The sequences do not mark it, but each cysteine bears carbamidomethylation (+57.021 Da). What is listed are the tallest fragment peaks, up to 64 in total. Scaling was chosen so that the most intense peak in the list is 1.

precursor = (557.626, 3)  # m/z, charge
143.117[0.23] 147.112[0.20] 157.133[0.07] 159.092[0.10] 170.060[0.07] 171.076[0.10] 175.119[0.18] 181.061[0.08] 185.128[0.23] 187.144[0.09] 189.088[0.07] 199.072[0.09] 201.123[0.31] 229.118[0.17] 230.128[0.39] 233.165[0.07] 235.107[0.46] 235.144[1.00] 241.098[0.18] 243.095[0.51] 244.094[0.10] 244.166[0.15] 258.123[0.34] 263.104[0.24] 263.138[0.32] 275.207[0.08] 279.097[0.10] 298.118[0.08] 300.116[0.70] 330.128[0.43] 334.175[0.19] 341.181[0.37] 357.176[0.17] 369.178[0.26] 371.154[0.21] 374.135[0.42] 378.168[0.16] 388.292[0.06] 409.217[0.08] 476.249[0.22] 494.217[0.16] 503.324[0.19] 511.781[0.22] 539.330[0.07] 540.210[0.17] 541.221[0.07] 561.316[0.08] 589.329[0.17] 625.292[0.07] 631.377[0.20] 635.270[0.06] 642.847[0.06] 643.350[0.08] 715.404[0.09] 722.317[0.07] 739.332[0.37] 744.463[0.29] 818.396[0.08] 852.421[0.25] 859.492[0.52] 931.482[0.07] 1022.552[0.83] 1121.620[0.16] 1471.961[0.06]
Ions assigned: 147.112 is y1 +K; 275.207 is y2 +K; 388.292 is y3 +L; 503.324 is y4 +D; 631.377 is y5 +Q; 744.463 is y6 +I; 859.492 is y7 +D; 1022.552 is y8 +Y; 511.781 is y8^2; 1121.620 is y9 +V; 561.316 is y9^2; 642.847 is y10^2 +Y; 199.072 is b2-H2O; 369.178 is b4-H2O; 189.088 is a2; 334.175 is internal-GLY; 357.176 is internal-DIQ; 378.168 is internal-VYD; 643.350 is y10^2+i
Proposed sequence: ESGLYVYDIQDLKK 0.99
PTMs: none
Elemental formula: C76H119N17O25
Theoretical neutral mass: 1669.8563 Da
Explained intensity: 29%
Backbone bonds with an ion: 10 of 13
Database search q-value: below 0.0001
Organism: Bdellovibrio bacteriovorus
Order not shown by the fragments: E1-L4

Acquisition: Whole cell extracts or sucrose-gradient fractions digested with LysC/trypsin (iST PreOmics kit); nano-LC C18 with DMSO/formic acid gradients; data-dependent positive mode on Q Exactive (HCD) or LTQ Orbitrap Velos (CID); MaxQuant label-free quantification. Recorded for this sample: organism: Bdellovibrio bacteriovorus; material: cells; extract: whole cell extract; method: Q Exactive, HCD, 120 min gradient. Digestion of the proteins employed trypsin. Which fragmentation method? HCD.